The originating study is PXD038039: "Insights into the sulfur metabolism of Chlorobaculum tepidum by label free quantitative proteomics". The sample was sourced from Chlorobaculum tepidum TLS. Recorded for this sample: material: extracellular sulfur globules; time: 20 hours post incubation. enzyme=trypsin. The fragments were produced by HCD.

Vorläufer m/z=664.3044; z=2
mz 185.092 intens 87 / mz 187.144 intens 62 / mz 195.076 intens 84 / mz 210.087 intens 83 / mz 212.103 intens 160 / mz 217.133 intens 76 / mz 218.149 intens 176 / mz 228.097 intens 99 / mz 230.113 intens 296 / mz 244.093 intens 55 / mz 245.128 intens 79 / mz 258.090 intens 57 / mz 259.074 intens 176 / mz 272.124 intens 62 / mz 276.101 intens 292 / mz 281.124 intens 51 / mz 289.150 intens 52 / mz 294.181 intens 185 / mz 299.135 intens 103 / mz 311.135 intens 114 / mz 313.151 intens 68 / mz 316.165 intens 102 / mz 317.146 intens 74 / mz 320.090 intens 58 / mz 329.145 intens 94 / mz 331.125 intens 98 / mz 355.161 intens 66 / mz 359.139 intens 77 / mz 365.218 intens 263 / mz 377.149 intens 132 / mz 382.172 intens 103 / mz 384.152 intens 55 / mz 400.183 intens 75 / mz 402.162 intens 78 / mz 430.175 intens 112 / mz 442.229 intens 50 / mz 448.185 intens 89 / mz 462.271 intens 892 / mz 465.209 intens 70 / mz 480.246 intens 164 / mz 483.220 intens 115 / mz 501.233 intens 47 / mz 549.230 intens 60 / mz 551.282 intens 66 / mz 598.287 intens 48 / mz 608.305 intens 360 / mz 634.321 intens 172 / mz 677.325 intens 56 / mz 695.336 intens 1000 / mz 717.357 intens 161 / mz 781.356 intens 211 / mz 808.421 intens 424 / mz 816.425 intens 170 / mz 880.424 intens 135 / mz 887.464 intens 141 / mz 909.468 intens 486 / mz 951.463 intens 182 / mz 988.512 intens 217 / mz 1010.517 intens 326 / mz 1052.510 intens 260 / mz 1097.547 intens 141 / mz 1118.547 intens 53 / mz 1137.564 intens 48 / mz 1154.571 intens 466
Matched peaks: y2 +AK (218.149); y3 +F (365.218); y4 +P (462.271); y6 +GD (634.321); y7 +M[+15.9949] (781.356); y8 +V (880.424); y9 +A (951.463); y10 +T (1052.510); b2 +M[+15.9949]Q (276.101); b3 +T (377.149); b4 +A (448.185); y7-CH4SO (717.357); y7-H2O++ (382.172); y8-CH4SO (816.425); y9-CH4SO (887.464); y10-CH4SO (988.512); b2-CH4SO (212.103); b2-H2O (258.090); b2-NH3 (259.074); b3-CH4SO (313.151); b3-H2O (359.139); b4-H2O (430.175); PFA internal (316.165); M[+15.9949]GD internal (320.090)
Suggested sequence: M[+15.9949]QTAVM[+15.9949]GDPFAK (very high)
Molecular formula: C56H90N14O19S2
Calculated mass: 1326.5948 Da
Bond coverage: 8 of 11
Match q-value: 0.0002
From protein: Aldehyde dehydrogenase family protein (CT1573, Q8KC53)
Protein's organism: Chlorobaculum tepidum
Measured neutral mass: 1326.594 Da
Probable co-eluting peptide: TAGSTTISGADAFK/2 at m/z 663.83, with b3 (230.113); y2 (294.181); b4 (317.146); y4 (480.246); y5 (551.282); y6 (608.305); y7 (695.336); y8 (808.421); y9 (909.468); y10 (1010.517); y11 (1097.547); y12 (1154.571)